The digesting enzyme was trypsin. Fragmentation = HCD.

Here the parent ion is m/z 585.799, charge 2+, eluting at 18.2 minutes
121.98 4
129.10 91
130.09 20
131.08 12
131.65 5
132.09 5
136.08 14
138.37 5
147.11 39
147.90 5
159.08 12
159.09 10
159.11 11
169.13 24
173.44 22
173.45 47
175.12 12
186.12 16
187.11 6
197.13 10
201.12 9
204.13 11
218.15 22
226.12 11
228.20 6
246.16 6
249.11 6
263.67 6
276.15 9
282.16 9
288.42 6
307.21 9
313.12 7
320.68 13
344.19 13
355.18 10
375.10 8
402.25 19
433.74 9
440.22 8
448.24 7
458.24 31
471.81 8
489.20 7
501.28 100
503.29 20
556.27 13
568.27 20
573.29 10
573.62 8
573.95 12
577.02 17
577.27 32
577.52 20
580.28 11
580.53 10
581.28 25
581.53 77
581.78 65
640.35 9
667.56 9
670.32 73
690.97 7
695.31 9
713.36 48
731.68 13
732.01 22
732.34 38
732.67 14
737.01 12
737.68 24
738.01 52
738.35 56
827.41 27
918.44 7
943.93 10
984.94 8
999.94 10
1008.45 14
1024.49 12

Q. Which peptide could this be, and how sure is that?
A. TGGKNPDPWAK, probability 99%

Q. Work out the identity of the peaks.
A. 147.11 -> y1, 218.15 -> y2, 501.28 -> y4, 713.36 -> y6, 827.41 -> y7, 159.08 -> b2, 344.19 -> b4, 458.24 -> b5, 670.32 -> b7, 1024.49 -> b10, 129.10 -> y1-H2O, 130.09 -> y1-NH3, 201.12 -> y2-NH3, 440.22 -> b5-H2O, 131.08 -> a2, 355.18 -> int PWA, 159.09 -> W immonium

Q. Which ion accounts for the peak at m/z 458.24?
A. m/z 458.24 = b5; the first 5 residues (TGGKN), charge 1+.

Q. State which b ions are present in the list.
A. b2, b4, b5, b7 and b10.